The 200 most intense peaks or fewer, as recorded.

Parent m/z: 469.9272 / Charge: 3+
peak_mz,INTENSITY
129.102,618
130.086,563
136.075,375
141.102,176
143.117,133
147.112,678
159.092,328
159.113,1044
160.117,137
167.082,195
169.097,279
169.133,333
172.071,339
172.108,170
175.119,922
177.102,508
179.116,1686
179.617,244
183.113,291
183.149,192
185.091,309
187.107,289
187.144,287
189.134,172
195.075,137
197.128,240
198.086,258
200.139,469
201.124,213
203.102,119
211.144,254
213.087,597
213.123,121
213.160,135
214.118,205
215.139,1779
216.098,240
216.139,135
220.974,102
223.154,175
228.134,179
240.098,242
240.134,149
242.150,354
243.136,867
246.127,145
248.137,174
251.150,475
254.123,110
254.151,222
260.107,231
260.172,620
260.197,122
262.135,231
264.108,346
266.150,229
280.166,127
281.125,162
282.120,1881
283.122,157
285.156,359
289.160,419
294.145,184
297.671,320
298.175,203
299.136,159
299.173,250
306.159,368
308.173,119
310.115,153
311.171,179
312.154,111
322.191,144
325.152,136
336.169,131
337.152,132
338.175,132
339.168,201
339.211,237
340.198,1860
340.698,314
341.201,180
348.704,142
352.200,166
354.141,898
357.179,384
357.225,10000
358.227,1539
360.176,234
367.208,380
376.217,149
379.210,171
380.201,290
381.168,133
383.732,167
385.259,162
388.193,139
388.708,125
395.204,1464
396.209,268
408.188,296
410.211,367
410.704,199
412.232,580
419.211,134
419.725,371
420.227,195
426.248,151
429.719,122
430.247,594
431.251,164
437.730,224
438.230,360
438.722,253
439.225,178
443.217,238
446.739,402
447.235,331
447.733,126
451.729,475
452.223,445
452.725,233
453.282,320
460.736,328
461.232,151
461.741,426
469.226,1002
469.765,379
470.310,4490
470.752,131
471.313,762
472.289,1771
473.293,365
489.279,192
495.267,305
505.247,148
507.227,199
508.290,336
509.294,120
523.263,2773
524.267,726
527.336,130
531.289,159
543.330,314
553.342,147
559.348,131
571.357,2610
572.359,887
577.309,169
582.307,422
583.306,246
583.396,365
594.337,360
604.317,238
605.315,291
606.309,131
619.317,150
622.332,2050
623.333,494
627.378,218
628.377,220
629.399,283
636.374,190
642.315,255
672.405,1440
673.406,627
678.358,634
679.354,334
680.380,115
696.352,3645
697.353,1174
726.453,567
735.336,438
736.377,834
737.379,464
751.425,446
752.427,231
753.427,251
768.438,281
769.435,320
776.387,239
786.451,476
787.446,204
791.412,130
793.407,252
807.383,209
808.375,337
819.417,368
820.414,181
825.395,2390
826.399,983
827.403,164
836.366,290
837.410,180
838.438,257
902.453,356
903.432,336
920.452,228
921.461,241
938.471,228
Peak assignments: y1 +R[Methyl] = 189.134, y2 +A = 260.172, y3 +P = 357.225, y3++ = 179.116, y5 +TL = 571.357, y6 +T = 672.405, y7 +N = 786.451, b3 +SGH = 282.120, b4 +L = 395.204, b5 +Q = 523.263, b5++ = 262.135, b6 +V = 622.332, b7 +N = 736.377, b8++ +T = 419.211, b9 +T = 938.471, y1-NH3 = 172.108, y3-NH3 = 340.198, y4-NH3 = 453.282, y5-H2O = 553.342, y7-H2O = 768.438, b3-H2O = 264.108, b6-H2O = 604.317, b7-NH3++ = 360.176, b8-H2O = 819.417, b8-H2O++ = 410.211, b8-NH3++ = 410.704, b9-H2O = 920.452, b9-H2O++ = 460.736, a3 = 254.123, a4 = 367.208, a5 = 495.267, a6 = 594.337, int(PA-CO) = 141.102, int(PA) = 169.097, int(LP-CO) = 183.149, int(TT-H2O) = 185.091, int(TL-CO) = 187.144, int(TL-H2O) = 197.128, int(NT-H2O) = 198.086, int(QV-CO) = 200.139, int(TT) = 203.102, int(LP) = 211.144, int(VN) = 214.118, int(TL) = 215.139, int(NT) = 216.098, int(HL-CO) = 223.154, int(QV) = 228.134, int(LQ) = 242.150, int(HL) = 251.150, int(GHL) = 308.173, int(HLQ) = 379.210, y3++ isotope = 179.617, b3 isotope = 283.122, y3-NH3 isotope = 341.201, y3 isotope = 358.227, b4 isotope = 396.209, b5 isotope = 524.267, y5 isotope = 572.359, b6 isotope = 623.333, y6 isotope = 673.406, b7 isotope = 737.379, b8-H2O isotope = 820.414, b9-H2O isotope = 921.461
Candidate sequences:
* SGHLQVNTTLPAR[Methyl] (0.75)
* anything else (0.25)

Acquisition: Sample from Homo sapiens. Recorded for this sample: material: retinal pigment epithelium, organelle-enriched fraction; clinical group: no AMD (Minnesota Grading System stage 1). Enzyme used for proteolysis: trypsin. MS used: Orbitrap Fusion Lumos.